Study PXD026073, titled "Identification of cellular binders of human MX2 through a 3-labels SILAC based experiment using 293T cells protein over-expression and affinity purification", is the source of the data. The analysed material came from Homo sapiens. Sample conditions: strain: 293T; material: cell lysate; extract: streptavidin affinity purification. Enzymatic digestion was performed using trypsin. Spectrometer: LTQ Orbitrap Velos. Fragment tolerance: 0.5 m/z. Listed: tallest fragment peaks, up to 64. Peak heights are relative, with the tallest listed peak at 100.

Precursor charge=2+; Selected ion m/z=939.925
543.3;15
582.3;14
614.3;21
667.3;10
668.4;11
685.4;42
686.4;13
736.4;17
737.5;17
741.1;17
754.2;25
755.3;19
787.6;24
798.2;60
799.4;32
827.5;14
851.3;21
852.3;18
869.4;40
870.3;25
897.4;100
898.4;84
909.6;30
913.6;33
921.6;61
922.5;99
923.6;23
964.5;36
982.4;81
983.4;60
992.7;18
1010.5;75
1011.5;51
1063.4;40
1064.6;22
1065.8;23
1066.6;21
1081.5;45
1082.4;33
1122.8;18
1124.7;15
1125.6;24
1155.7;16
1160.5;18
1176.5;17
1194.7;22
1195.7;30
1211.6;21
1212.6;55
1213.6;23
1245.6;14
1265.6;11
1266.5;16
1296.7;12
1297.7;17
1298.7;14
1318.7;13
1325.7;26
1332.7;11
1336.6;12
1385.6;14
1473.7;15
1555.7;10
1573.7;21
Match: YHPDKNPEGRDM(+15.99)FEK
Reliability: 90%
Modified residues: oxidation on M12 | Chemical formula: C81H119N23O27S | Calculated mass: 1877.8366 Da | Share of listed intensity explained: 12% | Bonds covered: 3 of 14 | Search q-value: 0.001 | Organism: Homo sapiens | Order taken from the database: Y1-N6, P7-E8, G9-R10, D11-K15
Marked peaks: y7 898.4 | y5 685.4 | b10 1194.7 | b6-H2O 737.5 | b10-H2O 1176.5 | y9 1124.7 | y5 iso1 686.4 | y5-H2O 667.3